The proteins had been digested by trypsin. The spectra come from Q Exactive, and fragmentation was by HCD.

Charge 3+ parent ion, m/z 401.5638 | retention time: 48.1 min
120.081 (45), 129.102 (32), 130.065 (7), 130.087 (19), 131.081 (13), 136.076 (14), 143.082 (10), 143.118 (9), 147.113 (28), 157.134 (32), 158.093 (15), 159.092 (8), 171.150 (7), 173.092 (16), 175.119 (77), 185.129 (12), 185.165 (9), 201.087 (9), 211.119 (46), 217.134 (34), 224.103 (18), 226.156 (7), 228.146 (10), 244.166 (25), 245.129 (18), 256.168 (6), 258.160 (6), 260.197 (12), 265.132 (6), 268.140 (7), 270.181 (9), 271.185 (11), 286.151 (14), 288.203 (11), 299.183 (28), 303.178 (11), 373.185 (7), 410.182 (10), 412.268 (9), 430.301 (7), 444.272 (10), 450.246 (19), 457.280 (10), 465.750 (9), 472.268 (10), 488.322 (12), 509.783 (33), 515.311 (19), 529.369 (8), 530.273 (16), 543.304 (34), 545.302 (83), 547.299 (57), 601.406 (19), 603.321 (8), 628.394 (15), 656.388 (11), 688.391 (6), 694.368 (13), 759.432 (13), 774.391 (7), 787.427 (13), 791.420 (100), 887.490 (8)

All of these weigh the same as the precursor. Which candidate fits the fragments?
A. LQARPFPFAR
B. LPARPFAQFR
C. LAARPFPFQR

C - LAARPFPFQR. Series b and y, matched ions: 2 for A, 3 for B and 12 for C.

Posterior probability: 0.99
Fragment ions:
120.081: Imm-F
143.082: int(AA)
157.134: a(2)
158.093: y(1)-NH3
175.119: y(1)
185.129: b(2)
217.134: int(PF-CO)
228.146: int(AR)
245.129: int(PF)
256.168: b(3)
286.151: y(2)-NH3
299.183: int(AAR)
303.178: y(2)
373.185: int(PFQ)
412.268: b(4)
450.246: y(3)
465.750: y(7)-NH3^2
472.268: int(ARPF)
509.783: y(8)^2
530.273: y(4)-NH3
545.302: y(9)^2
547.299: y(4)
628.394: a(6)
656.388: b(6)
694.368: y(5)
774.391: y(6)-NH3
791.420: y(6)